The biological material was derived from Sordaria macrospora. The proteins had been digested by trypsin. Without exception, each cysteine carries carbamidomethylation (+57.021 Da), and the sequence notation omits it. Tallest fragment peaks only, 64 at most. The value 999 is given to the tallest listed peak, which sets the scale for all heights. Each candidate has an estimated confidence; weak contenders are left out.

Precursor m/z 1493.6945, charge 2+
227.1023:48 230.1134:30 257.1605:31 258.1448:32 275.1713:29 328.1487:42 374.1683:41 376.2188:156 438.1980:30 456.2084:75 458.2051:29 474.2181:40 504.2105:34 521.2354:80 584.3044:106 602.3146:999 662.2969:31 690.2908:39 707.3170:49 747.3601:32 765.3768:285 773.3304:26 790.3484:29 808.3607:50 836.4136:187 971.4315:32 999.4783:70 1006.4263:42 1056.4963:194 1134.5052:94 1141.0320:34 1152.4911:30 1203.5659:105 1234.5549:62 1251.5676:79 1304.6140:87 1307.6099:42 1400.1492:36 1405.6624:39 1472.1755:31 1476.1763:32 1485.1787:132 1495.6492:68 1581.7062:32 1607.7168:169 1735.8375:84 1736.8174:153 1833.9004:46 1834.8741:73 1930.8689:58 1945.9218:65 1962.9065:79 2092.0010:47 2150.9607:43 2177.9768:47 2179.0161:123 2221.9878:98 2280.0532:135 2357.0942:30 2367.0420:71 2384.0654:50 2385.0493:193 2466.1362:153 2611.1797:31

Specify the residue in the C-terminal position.
Lysine, symbol K.

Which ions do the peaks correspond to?
275.1713 is y_2 +QK | 376.2188 is y_3 +T | 602.3146 is y_5 +PE | 765.3768 is y_6 +Y | 836.4136 is y_7 +A | 999.4783 is y_8 +Y | 1056.4963 is y_9 +G | 1203.5659 is y_10 +F | 1304.6140 is y_11 +T | 1405.6624 is y_12 +T | 1607.7168 is y_14 +DS | 1735.8375 is y_15 +K | 1834.8741 is y_16 +V | 2092.0010 is y_18 +EQ | 2179.0161 is y_19 +S | 2280.0532 is y_20 +T | 2466.1362 is y_21 +W | 374.1683 is b_4 | 521.2354 is b_5 +F | 707.3170 is b_6 +W | 808.3607 is b_7 +T | 1152.4911 is b_10 +SEQ | 1251.5676 is b_11 +V | 1581.7062 is b_14 +KDS | 1930.8689 is b_17 +TTF | 2150.9607 is b_19 +GY | 2221.9878 is b_20 +A | 2385.0493 is b_21 +Y | 2611.1797 is b_23 +PE | 257.1605 is y_2-H2O | 258.1448 is y_2-NH3 | 584.3044 is y_5-H2O | 747.3601 is y_6-H2O | 1945.9218 is y_17-NH3 | 504.2105 is b_5-NH3 | 690.2908 is b_6-NH3 | 790.3484 is b_7-H2O | 1006.4263 is b_9-H2O | 2367.0420 is b_21-H2O | 1485.1787 is precursor-NH3 2+ | 227.1023 is int(PE) | 230.1134 is int(TQ) | 328.1487 is int(PET) | 456.2084 is int(PETQ)

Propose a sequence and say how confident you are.
STANFWTSEQVKDSTTFGYAYPETQK - 0.99

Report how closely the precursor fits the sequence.
With a calculated m/z of 1493.6907, the error comes to +2.5 ppm.